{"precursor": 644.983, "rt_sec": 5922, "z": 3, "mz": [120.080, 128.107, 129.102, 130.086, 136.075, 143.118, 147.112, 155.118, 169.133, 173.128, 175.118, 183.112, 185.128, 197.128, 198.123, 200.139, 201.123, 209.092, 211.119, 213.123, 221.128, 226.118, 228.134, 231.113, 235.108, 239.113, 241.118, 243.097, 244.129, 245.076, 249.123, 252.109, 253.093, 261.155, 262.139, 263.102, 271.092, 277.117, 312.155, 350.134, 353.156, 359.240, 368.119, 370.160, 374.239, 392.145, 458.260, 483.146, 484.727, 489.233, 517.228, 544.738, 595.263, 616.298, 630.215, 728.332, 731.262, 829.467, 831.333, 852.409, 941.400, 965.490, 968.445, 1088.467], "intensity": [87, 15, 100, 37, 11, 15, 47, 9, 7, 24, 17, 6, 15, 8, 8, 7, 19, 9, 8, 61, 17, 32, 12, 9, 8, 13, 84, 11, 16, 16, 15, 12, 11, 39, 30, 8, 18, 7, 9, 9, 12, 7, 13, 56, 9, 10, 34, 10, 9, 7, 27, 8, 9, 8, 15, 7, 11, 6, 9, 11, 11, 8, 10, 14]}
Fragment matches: 147.112 is y1, 261.155 is y2, 374.239 is y3, 852.409 is y7, 965.490 is y8, 241.118 is b2, 370.160 is b3, 517.228 is b4, 616.298 is b5, 968.445 is b8, 484.727 is b8^2, 129.102 is y1-H2O, 130.086 is y1-NH3, 244.129 is y2-NH3, 213.123 is a2, 489.233 is a4, 173.128 is int. VT-CO, 183.112 is int. VT-H2O, 200.139 is int. NL-CO, 201.123 is int. VT, 211.119 is int. TH-CO, 228.134 is int. NL, 235.108 is int. SF, 239.113 is int. TH, 245.076 is int. DE, 249.123 is int. EF-CO, 252.109 is int. HN, 263.102 is int. FD, 277.117 is int. EF, 350.134 is int. SFD, 353.156 is int. THN, 392.145 is int. DEF, 120.080 is imm F
Sequence: [Delta:H(2)C(2)]-VDEFVTHNLSFDEINK - very likely, 90%
Modified residues: an acetaldehyde adduct on the N-terminus | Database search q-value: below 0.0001 | Taxon: Homo sapiens | Order not fixed by the main ion series: V1-D2, T6-N8, S10-E13

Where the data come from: Taxon: Homo sapiens. The sample: strain: OCI-AML5; material: cells. Digestion was done with trypsin. Mass spectrometer Q Exactive HF, fragmentation HCD.